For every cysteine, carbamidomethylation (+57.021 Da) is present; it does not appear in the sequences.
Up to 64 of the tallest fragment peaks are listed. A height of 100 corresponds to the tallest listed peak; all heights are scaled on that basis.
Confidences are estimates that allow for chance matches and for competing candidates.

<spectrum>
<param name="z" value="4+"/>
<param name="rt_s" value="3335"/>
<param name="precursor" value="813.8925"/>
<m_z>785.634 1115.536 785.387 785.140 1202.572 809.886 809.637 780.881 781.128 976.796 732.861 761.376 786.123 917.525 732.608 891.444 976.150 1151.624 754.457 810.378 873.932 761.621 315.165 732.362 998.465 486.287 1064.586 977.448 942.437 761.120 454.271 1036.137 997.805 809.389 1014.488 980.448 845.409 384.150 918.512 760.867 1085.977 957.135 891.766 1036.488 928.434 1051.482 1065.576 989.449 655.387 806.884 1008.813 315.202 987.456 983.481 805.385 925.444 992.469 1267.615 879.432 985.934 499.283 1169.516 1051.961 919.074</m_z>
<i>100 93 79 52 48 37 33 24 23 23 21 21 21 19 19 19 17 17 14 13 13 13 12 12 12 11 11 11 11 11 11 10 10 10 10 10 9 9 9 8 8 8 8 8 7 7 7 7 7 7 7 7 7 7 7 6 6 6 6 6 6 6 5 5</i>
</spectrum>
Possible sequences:
* DPNGPTHSSTLFVRDDGSSMSFYVRPSPAK (0.90)
PTMs: none
Elemental formula: C141H214N40O47S
Theoretical neutral mass: 3251.5306 Da
Precursor error: +3.2 ppm
Bonds covered: 14 of 29
Protein match: Telomeric repeat-binding factor 2-interacting protein 1 (TERF2IP, Q9NYB0)
Location: 10-39
Matched peaks: 315.20 is y3, 384.15 is b4, 499.28 is y5, 655.39 is y6, 732.36 is y27^4+, 732.61 is y27^4+ isotope, 732.86 is y27^4+ 2nd isotope, 754.46 is y7, 760.87 is y28^4+, 761.12 is y28^4+ isotope, 761.38 is y28^4+ 2nd isotope, 761.62 is y28^4+ 3rd isotope, 809.39 is parent-18^4+, 809.64 is parent-17^4+, 809.89 is parent-17^4+ isotope, 845.41 is y23^3+, 917.53 is y8, 942.44 is b18^2+, 957.14 is y26^3+, 976.15 is y27^3+, 977.45 is b19-17^2+, 985.93 is b19^2+, 1036.14 is b29^3+, 1051.48 is b20^2+, 1064.59 is y9, 1085.98 is b21-18^2+, 1151.62 is y10, 1267.62 is y23^2+

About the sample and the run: organism=Homo sapiens. Sample details: strain: U2OS; treatment: hydroxyurea; time: 2 h; extract: His10-SUMO-2 conjugate purification (denaturing). The peptides come from proteins digested with trypsin. Precursor fragmentation: HCD.